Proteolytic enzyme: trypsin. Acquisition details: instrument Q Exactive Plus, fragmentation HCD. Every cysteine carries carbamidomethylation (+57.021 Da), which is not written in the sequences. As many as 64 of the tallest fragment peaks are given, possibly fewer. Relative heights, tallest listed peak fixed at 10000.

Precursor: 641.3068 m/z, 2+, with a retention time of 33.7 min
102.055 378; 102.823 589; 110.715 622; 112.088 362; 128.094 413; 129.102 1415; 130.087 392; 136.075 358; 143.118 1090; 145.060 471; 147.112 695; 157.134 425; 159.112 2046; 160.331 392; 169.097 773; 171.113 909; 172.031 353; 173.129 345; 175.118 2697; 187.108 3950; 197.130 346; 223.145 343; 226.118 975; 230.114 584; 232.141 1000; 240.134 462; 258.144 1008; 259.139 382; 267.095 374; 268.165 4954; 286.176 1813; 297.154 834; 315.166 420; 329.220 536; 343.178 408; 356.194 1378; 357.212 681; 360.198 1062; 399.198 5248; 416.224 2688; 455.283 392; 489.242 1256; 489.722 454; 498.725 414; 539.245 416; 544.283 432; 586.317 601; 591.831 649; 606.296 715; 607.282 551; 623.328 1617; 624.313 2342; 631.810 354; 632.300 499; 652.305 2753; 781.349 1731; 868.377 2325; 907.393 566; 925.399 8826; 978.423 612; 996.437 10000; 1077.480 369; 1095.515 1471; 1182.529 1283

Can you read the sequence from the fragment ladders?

The precursor's neutral mass is 1280.599 Da, given m/z 641.3068 and charge 2+.

Beginning at water plus a proton (19.018), read the y ions from the C-terminus:
y1 175.118: +156.100 = R
y2 232.141: +57.023 = G
y3 360.198: +128.057 = Q
y4 489.242: +129.044 = E
y5 652.305: +163.063 = Y
y6 781.349: +129.044 = E
y7 868.377: +87.028 = S
y8 925.399: +57.022 = G
y9 996.437: +71.038 = A
y10 1095.515: +99.078 = V
y11 1182.529: +87.014 = S
Delta mass, final y ion to intact peptide (MH+): 99.08 = V

b series read N-terminus first; origin at a proton (1.007):
b2 187.108: +186.101 = possibly S + V
b3 286.176: +99.068 = V
b4 357.212: +71.036 = A

Calculated mass 1280.600 Da; matched peptide VSVAGSEYEQGR.

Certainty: confident
Marked peaks: 102.055 is imm E, 112.088 is imm R-NH3, 136.075 is imm Y, 143.118 is int. VA-CO, 145.060 is int. GS, 159.112 is a2, 169.097 is b2-H2O, 171.113 is int. VA, 175.118 is y1, 187.108 is b2, 232.141 is y2, 240.134 is int. SVA-H2O, 258.144 is int. SVA, 268.165 is b3-H2O, 286.176 is b3, 315.166 is int. SVAG, 329.220 is a4, 357.212 is b4, 360.198 is y3, 489.242 is y4, 489.722 is y9-H2O²⁺, 498.725 is y9²⁺, 539.245 is y10-H2O²⁺, 632.300 is p-H2O²⁺, 652.305 is y5, 781.349 is y6, 868.377 is y7, 907.393 is y8-H2O, 925.399 is y8, 978.423 is y9-H2O, 996.437 is y9, 1095.515 is y10, 1182.529 is y11